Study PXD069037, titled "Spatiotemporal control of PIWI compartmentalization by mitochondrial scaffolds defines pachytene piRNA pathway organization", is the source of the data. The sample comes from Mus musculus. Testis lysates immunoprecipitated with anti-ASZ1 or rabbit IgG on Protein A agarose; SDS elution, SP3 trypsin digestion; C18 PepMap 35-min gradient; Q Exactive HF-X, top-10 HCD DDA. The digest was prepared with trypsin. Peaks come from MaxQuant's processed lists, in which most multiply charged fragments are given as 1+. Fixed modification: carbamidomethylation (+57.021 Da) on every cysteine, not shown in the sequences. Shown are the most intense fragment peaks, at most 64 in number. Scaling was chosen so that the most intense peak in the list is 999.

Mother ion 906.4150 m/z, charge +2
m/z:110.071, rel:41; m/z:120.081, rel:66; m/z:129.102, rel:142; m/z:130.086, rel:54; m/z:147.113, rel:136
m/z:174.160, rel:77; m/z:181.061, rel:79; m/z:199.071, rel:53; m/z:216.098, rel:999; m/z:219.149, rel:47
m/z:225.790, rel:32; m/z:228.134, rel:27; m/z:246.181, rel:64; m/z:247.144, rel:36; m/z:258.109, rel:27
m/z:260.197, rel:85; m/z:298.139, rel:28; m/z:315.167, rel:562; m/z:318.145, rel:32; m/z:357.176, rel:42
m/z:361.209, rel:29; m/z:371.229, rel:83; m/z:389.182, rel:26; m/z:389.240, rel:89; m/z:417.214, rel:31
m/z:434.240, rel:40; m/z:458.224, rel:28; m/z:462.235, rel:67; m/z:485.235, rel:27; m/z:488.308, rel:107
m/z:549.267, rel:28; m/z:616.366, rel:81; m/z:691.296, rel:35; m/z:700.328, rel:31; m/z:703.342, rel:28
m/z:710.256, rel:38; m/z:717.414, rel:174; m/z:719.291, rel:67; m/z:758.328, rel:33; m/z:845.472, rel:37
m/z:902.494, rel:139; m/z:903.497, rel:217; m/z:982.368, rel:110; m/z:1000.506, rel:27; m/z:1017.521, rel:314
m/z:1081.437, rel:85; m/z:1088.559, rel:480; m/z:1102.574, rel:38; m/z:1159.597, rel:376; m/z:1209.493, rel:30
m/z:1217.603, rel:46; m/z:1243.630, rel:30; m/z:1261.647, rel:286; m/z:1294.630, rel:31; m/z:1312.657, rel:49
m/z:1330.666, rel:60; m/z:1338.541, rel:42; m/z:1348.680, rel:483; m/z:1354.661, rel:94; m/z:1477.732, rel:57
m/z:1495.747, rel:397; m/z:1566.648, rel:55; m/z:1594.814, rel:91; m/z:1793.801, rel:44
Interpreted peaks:
y1	147.113
y2	246.181
y3	361.209
y10	1102.574
y11	1217.603
y12	1354.661
b6	710.256
b9	982.368
b10	1081.437
b11	1209.493
b12	1338.541
b14	1566.648
y1-H2O	129.102
y1-NH3	130.086
imm. H	110.071
Peptide: CSVQ(-nh3)HDSNAVQELDVK
Confidence in the match: weak
Alternative assignments: n/a
Measured neutral mass: 1810.815 Da